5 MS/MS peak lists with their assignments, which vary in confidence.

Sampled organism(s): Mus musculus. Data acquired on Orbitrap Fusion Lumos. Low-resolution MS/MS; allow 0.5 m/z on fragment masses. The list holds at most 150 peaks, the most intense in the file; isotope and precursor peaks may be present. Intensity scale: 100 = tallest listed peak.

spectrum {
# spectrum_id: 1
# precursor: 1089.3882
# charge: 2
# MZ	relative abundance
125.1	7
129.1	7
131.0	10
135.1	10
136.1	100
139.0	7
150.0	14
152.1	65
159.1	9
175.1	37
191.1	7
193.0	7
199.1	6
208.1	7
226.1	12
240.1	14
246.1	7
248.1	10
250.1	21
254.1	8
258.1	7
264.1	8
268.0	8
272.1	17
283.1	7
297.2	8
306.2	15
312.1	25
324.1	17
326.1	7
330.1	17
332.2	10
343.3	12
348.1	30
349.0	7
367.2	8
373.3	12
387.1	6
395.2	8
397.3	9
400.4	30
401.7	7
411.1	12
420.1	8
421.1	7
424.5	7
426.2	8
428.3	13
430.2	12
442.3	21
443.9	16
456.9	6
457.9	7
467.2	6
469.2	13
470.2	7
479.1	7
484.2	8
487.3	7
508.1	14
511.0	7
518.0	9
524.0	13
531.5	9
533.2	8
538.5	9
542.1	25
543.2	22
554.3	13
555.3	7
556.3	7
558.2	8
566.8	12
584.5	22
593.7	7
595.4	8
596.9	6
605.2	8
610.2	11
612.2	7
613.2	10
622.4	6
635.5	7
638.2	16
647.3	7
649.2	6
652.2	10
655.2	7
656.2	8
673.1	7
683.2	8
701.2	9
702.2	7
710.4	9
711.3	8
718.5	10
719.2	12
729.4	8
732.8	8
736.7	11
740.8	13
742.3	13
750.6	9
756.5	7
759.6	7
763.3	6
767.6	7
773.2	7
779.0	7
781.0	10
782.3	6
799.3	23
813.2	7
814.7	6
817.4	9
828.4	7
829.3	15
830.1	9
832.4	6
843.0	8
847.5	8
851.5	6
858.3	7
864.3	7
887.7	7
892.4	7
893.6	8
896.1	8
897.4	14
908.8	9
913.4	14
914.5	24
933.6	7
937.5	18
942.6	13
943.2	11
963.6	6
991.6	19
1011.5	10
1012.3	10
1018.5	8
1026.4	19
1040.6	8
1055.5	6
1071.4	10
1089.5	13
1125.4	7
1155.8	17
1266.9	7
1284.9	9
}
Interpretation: SASS[Phospho]DTS[Phospho]EELNSQDS[Phospho]PKR, 25%; or SAS[Phospho]SDTS[Phospho]EELNSQDS[Phospho]PKR, 10%; or S[Phospho]ASSDTS[Phospho]EELNSQDS[Phospho]PKR, 10%; or SAS[Phospho]S[Phospho]DTSEELNSQDS[Phospho]PKR, 10%
Positional isomers that this scan does not fully resolve.
Identified fragments (best match): 175.1 (y1 +R) | 400.4 (y3 +PK) | 897.4 (y7) | 1011.5 (y8 +N) | 159.1 (b2 +SA) | 246.1 (b3 +S) | 469.2 (y4-H3PO4) | 799.3 (y7-H3PO4) | 913.4 (y8-H3PO4) | 1026.4 (y9-H3PO4) | 395.2 (b4-H2O) | 430.2 (b5-H3PO4) | 131.0 (a2) | 1040.6 (parent-H3PO4++)

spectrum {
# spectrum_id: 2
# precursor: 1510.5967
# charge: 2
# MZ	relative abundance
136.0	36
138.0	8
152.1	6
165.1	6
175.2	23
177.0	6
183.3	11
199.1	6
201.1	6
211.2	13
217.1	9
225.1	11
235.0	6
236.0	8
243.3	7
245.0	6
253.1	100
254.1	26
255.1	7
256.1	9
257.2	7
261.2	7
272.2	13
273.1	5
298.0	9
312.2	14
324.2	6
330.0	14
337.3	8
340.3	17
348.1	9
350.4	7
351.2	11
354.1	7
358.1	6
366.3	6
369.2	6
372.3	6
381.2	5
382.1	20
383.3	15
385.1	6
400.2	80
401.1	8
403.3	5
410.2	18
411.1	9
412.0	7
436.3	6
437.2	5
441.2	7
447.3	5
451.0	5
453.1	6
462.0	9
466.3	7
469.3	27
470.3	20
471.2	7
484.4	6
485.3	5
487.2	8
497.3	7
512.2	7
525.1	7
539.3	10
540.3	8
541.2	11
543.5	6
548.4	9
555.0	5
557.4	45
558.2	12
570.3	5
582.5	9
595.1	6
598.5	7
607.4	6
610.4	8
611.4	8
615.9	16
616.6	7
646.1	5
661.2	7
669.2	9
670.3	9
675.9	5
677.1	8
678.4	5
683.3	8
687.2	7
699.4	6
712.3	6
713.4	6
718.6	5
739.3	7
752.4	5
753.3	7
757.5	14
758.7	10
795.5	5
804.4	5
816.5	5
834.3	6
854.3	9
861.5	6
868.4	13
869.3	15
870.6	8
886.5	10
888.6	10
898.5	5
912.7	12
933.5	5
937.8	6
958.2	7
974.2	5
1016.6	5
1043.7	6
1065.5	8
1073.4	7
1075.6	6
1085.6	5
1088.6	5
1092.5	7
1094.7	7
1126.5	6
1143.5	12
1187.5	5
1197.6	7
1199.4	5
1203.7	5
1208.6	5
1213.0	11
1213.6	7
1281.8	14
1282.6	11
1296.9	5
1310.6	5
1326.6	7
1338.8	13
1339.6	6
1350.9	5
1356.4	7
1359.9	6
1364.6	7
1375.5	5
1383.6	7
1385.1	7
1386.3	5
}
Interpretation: unidentified

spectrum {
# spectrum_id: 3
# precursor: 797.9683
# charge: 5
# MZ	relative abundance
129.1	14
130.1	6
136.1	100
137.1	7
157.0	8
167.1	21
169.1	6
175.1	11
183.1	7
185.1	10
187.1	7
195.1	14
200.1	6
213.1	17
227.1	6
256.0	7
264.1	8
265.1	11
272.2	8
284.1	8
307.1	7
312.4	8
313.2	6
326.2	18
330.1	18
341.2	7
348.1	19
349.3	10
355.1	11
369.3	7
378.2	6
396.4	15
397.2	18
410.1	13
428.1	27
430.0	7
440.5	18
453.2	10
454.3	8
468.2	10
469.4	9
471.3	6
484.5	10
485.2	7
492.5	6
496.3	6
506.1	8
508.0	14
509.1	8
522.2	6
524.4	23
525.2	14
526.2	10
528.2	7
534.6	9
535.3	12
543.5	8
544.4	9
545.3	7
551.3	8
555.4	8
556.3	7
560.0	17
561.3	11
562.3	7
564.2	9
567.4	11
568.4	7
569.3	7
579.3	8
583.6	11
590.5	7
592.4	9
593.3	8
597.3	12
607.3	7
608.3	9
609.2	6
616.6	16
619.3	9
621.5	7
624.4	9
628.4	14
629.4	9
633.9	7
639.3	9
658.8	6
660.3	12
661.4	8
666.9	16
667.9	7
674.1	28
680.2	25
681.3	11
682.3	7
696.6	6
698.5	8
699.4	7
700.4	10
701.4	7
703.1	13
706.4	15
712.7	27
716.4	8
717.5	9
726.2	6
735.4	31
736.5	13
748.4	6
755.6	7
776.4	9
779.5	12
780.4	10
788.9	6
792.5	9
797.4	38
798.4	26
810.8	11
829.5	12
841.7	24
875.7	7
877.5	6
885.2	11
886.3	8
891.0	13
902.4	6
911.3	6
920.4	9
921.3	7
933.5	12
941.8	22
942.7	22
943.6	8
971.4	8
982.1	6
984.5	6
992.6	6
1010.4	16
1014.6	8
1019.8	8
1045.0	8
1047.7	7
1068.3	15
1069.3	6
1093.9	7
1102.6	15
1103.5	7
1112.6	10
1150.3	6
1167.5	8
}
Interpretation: unknown

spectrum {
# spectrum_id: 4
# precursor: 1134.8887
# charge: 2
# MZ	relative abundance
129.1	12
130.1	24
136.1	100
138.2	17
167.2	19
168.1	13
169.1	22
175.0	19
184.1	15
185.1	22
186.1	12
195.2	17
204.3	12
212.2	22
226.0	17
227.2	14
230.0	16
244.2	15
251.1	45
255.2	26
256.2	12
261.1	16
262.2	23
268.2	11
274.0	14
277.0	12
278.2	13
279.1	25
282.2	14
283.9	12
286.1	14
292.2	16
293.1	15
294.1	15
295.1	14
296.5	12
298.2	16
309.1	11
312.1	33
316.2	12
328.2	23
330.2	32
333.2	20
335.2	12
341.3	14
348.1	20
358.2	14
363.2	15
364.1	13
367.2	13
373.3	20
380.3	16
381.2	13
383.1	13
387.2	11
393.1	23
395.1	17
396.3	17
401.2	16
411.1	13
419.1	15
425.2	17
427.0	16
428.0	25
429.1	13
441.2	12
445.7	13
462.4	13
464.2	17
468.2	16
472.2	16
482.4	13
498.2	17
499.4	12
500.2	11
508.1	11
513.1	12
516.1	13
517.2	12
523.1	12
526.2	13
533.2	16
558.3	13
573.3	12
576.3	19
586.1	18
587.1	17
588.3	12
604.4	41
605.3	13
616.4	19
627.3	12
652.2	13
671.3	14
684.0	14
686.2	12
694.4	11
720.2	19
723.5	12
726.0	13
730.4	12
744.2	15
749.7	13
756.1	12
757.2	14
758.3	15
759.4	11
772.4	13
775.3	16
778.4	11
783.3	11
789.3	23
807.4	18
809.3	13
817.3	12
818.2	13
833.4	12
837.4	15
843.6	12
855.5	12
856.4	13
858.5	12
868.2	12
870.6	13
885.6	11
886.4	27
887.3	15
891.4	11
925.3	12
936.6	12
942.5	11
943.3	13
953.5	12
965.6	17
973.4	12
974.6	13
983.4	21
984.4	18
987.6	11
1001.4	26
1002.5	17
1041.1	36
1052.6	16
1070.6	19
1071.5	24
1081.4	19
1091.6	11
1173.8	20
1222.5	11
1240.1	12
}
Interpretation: DYNAS[Phospho]ASTIS[Phospho]PPSS[Phospho]MEEDK, 35%; or DYNASAST[Phospho]IS[Phospho]PPSS[Phospho]MEEDK, 15%; or DYNASAS[Phospho]TIS[Phospho]PPSS[Phospho]MEEDK, 15%; or DYNAS[Phospho]ASTIS[Phospho]PPS[Phospho]SMEEDK, 10%
Positional isomers that this scan does not fully resolve.
Identified fragments (best match): 262.2 (y2 +DK) | 818.2 (y6) | 279.1 (b2 +DY) | 393.1 (b3 +N) | 464.2 (b4 +A) | 789.3 (b7 +S[Phospho]AS) | 807.4 (y7-H3PO4) | 1001.4 (y9-H3PO4) | 261.1 (b2-H2O) | 533.2 (b5-H3PO4) | 604.4 (b6-H3PO4) | 251.1 (a2) | 136.1 (imm(Y)) | 605.3 (b6-H3PO4 13C)

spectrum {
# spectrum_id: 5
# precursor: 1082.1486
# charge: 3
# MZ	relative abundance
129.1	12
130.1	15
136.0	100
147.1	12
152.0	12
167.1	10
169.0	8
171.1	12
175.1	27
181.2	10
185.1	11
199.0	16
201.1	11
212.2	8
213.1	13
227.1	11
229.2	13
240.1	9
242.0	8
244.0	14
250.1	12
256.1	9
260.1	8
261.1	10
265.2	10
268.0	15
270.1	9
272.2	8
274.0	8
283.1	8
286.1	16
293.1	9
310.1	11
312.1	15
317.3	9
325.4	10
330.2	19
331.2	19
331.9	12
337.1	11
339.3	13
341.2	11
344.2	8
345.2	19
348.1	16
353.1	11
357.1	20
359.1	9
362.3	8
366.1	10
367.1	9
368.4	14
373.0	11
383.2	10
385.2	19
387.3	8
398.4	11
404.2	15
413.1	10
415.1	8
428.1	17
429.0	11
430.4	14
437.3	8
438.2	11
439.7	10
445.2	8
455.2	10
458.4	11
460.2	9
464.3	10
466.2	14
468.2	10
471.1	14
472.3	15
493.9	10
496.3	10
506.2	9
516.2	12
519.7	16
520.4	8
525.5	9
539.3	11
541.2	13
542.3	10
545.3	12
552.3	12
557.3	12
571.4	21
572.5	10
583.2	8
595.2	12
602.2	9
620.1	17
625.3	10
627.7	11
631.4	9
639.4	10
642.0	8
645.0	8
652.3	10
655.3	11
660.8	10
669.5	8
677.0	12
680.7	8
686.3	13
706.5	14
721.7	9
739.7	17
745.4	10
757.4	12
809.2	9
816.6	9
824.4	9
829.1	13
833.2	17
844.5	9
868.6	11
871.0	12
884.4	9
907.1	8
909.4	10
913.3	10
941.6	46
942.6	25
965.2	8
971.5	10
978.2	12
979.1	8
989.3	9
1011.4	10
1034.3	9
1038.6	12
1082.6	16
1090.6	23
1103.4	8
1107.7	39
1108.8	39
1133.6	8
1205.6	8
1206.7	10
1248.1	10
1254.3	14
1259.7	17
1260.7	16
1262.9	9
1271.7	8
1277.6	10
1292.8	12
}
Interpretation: not identified